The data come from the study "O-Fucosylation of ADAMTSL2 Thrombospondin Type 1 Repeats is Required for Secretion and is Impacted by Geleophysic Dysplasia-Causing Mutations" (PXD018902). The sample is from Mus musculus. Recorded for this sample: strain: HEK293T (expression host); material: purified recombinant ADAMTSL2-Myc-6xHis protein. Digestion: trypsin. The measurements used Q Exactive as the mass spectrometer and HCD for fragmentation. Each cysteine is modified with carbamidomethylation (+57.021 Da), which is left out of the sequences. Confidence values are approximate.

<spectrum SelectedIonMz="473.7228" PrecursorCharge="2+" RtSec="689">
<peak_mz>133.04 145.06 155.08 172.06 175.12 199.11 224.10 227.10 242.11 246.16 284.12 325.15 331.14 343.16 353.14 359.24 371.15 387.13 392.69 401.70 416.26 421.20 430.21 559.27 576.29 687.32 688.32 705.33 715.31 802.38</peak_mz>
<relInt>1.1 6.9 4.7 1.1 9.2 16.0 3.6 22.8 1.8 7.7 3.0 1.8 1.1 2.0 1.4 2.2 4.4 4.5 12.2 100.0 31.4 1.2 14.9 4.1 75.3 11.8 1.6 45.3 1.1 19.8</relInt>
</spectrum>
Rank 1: SGPECGLAR
Match confidence: 0.99
Other contenders: n/a
Chemical formula: C37H63N13O14S
Share of listed intensity explained: 99%
Backbone bonds with an ion: 8 of 8
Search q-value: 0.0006
From protein: ADAMTS-like protein 2 (Adamtsl2, Q7TSK7)
Order not fixed by the main ion series: none
Peak assignments:
* 133.04 = Imm-C(cam)
* 145.06 = b2
* 155.08 = internal GP
* 175.12 = y1
* 199.11 = internal PE-CO
* 224.10 = b3-H2O
* 227.10 = internal PE
* 242.11 = b3
* 246.16 = y2
* 284.12 = internal GPE
* 331.14 = internal CGL
* 343.16 = a4
* 353.14 = b4-H2O
* 359.24 = y3
* 371.15 = b4
* 387.13 = internal PEC
* 392.69 = y7-H2O++
* 401.70 = y7++
* 416.26 = y4
* 421.20 = y8-H2O++
* 430.21 = y8++
* 559.27 = y5-NH3
* 576.29 = y5
* 687.32 = y6-H2O
* 705.33 = y6
* 802.38 = y7